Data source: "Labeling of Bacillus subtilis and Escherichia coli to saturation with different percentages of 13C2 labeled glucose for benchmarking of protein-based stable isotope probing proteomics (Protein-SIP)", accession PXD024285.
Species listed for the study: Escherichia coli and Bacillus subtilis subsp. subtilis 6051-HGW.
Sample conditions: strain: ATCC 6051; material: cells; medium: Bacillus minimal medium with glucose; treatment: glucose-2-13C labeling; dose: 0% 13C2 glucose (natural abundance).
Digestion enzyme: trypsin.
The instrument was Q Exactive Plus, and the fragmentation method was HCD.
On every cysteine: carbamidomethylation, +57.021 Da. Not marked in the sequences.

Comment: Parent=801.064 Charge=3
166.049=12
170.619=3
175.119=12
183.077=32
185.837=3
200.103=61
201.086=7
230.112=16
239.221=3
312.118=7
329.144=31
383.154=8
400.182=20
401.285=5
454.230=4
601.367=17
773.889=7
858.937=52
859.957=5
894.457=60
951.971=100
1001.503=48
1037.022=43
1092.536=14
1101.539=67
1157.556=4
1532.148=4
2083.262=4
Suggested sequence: AQEAVDAGITCLGENRDAELLR [90%]
Modifications: only the fixed ones
Elemental formula: C98H165N31O37S
Calculated mass: 2400.1703 Da
Matched intensity: 91%
Bonds covered: 10 of 21
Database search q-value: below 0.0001
Protein match: Pyridoxal phosphate homeostasis protein (ylmE, O31727)
Residues whose order the peaks leave open: A1-Q2, G8-I9, T10-D17, A18-E19
Annotation:
175.119 y1
401.285 y3
601.367 y5
773.889 y13++
858.937 y15++
894.457 y16++
951.971 y17++
1001.503 y18++
1037.022 y19++
1101.539 y20++
200.103 b2
329.144 b3
400.182 b4
1092.536 y20-H2O++
183.077 b2-NH3
312.118 b3-NH3
383.154 b4-NH3
201.086 internal EA